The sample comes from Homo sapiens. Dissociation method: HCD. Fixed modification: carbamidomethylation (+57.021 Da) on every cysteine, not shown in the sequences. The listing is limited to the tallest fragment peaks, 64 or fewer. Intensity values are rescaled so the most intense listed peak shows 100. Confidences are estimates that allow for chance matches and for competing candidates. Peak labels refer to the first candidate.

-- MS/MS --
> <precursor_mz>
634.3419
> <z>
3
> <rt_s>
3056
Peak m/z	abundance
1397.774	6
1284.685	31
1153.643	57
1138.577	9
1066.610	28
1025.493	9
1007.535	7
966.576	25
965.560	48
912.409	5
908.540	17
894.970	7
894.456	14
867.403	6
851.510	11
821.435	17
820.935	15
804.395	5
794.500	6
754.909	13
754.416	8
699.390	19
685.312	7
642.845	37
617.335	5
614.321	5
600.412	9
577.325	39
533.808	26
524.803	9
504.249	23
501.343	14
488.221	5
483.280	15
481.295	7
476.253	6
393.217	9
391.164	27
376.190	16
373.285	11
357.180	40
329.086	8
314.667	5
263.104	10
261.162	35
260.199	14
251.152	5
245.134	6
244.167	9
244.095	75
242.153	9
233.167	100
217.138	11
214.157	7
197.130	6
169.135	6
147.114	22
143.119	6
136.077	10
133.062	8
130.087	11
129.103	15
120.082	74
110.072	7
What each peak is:
147.11 y1 +K
260.20 y2 +L
373.29 y3 +L
501.34 y4 +Q
600.41 y5 +V
794.50 y7 +GH
851.51 y8 +G
908.54 y9 +G
965.56 y10 +G
483.28 y10(2+)
1066.61 y11 +T
533.81 y11(2+)
1153.64 y12 +S
577.33 y12(2+)
1284.69 y13 +M
642.85 y13(2+)
1397.77 y14 +I
699.39 y14(2+)
820.94 y16(2+) +DQ
261.16 b2 +IF
376.19 b3 +D
504.25 b4 +Q
617.34 b5 +I
129.10 y1-H2O
130.09 y1-NH3
524.80 y11-H2O(2+)
754.42 y15-H2O(2+)
754.91 y15-NH3(2+)
233.17 a2
476.25 a4
214.16 QI-CO internal
217.14 IM-CO internal
242.15 QI internal
244.10 DQ internal
245.13 IM internal
263.10 FD internal
357.18 DQI internal
391.16 FDQ internal
488.22 DQIM internal
110.07 H immonium
120.08 F immonium
821.44 y16(2+) isotope
Proposed peptide: IFDQIMSTGGGGHVQLLK
Reliability: 99%
Next best: none
Mods: none | Formula: C84H137N23O25S | Theoretical neutral mass: 1899.9877 Da | Precursor mass error: +8.5 ppm | Explained intensity: 84% | Bond coverage: 15 of 17 | Protein match: Polyunsaturated fatty acid lipoxygenase ALOX15 (ALOX15, P16050) | Location: 413-430